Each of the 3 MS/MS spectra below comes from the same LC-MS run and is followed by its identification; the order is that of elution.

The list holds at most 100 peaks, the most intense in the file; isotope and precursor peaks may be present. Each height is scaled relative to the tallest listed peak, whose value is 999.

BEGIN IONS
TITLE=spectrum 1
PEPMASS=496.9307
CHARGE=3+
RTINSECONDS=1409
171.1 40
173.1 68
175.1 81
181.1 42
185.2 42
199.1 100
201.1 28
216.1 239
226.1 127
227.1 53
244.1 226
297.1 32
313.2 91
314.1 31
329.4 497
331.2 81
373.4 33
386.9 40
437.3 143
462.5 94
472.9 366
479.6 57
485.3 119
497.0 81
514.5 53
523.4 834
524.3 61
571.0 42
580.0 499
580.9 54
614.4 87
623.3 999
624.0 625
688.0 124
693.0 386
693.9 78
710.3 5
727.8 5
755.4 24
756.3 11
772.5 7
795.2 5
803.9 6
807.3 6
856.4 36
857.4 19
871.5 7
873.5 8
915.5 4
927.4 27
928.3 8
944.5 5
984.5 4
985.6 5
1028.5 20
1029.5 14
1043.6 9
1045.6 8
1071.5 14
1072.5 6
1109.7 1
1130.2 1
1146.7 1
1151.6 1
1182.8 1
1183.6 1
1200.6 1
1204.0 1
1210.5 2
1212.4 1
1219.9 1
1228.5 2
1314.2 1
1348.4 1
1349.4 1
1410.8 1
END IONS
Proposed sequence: NESLTATDGLRGVR
Probability correct: 99%
Chemical formula: C60H105N21O23 | Calculated mass: 1487.7692 Da | Error: +0.7 ppm | Bonds covered: 7 of 13 | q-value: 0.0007
Explained peaks: y1 at 175.1; y6++ at 329.4; y8++ at 437.3; y9++ at 472.9; y10++ at 523.4; y12++ at 623.3; y13++ at 688.0; b2 at 244.1; y7-NH3 at 755.4; y8-NH3 at 856.4; y9-NH3 at 927.4; y10-NH3 at 1028.5; y10-H2O++ at 514.5; y12-H2O++ at 614.4; b2-H2O at 226.1; a2 at 216.1; b3-H2O or y3-H2O at 313.2; y3 or b3 at 331.2; y11++ or b11++ at 580.0; y7-NH3 13C at 756.3; y8-NH3 13C at 857.4; y9-NH3 13C at 928.3; y10-NH3 13C at 1029.5

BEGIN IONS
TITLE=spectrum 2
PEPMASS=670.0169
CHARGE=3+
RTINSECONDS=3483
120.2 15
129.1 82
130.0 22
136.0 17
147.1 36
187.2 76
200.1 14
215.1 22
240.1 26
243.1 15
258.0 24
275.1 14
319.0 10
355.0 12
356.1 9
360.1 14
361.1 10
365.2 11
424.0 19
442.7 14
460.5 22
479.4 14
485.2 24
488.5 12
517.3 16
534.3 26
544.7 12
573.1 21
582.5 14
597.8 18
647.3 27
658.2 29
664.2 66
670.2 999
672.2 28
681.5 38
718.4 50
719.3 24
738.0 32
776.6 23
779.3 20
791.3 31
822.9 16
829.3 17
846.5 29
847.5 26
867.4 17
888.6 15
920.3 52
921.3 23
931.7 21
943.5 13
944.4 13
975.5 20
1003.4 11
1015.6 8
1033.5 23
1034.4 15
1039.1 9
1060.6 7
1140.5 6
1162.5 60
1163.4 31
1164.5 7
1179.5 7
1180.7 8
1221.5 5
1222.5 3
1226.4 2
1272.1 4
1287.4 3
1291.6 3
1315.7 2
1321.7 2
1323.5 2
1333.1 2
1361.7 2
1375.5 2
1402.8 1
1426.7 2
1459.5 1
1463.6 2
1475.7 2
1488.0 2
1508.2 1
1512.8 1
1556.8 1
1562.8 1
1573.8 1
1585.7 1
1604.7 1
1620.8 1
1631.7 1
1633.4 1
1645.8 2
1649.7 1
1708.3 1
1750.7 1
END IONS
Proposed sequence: SERAAFEELEKALSTAQK
Probability correct: 99%
Chemical formula: C86H142N24O31 | Calculated mass: 2007.0273 Da | Error: +0.8 ppm | Bonds covered: 10 of 17 | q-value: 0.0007
Explained peaks: y1 at 147.1; y2 at 275.1; y5 at 534.3; y6 at 647.3; y7 at 718.4; y8 at 846.5; y8++ at 424.0; y9 at 975.5; y9++ at 488.5; y10++ at 544.7; b3++ at 187.2; b7 at 791.3; b8 at 920.3; b9 at 1033.5; b9++ at 517.3; b10 at 1162.5; b12 at 1361.7; b12++ at 681.5; b13++ at 738.0; b16++ at 867.4; b17++ at 931.7; y1-H2O at 129.1; y9-H2O++ at 479.4; y13-H2O at 1475.7; b3-H2O at 355.0; b15-H2O++ at 822.9; precursor-H2O+++ at 664.2; y7 13C at 719.3; b8 13C at 921.3; b9 13C at 1034.4; b10 13C at 1163.4

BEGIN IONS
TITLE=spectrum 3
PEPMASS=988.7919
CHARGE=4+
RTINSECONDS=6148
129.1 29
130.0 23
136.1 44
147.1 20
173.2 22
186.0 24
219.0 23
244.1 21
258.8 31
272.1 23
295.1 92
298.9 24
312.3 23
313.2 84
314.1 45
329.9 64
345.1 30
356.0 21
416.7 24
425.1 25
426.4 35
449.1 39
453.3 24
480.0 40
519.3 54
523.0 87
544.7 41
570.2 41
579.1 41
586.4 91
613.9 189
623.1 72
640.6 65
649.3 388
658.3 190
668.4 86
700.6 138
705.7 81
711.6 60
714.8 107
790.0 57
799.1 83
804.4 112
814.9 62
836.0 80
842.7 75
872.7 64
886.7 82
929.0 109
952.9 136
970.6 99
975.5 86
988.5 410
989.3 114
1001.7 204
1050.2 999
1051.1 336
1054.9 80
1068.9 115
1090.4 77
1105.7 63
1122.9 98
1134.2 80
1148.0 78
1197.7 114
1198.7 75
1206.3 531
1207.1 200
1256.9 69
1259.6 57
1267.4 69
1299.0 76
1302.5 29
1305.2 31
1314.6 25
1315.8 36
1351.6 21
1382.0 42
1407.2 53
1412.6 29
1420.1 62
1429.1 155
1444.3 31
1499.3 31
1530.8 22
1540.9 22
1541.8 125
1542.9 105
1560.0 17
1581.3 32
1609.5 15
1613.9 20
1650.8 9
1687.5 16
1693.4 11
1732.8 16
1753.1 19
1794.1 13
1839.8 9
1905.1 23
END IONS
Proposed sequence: FGHSQTPAAFLSALLPSQPPPAAVNALGLPKGVTPAGFPK
Probability correct: 90%
Chemical formula: C185H287N47O49 | Calculated mass: 3951.1411 Da | Error: -0.7 ppm | Bonds covered: 12 of 39 | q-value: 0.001
Explained peaks: y1 at 147.1; y2 at 244.1; y5 at 519.3; y14 at 1382.0; y20 at 1905.1; y20++ at 952.9; y21+++ at 668.4; y22++ at 1050.2; y25++ at 1206.3; y30+++ at 970.6; b6 at 658.3; b6++ at 329.9; b10++ at 523.0; b13 at 1315.8; b14++ at 714.8; b15 at 1541.8; y1-H2O at 129.1; b12-H2O++ at 613.9; b13-H2O++ at 649.3; y22+++ or y7-NH3 at 700.6; y10 or y21++ at 1001.7; b15 13C at 1542.9

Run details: Species of origin: Homo sapiens. Conditions of this sample: strain: MDA-MB-231; material: cell lysate; treatment: plated on fibrillar type I collagen; time: 90 min on collagen; extract: anti-GFP immunoprecipitation (GFP-Trap), on-bead digest. Proteins were digested with trypsin. How were the spectra acquired? On Orbitrap Fusion, using HCD. Fragment tolerance: 0.5 m/z.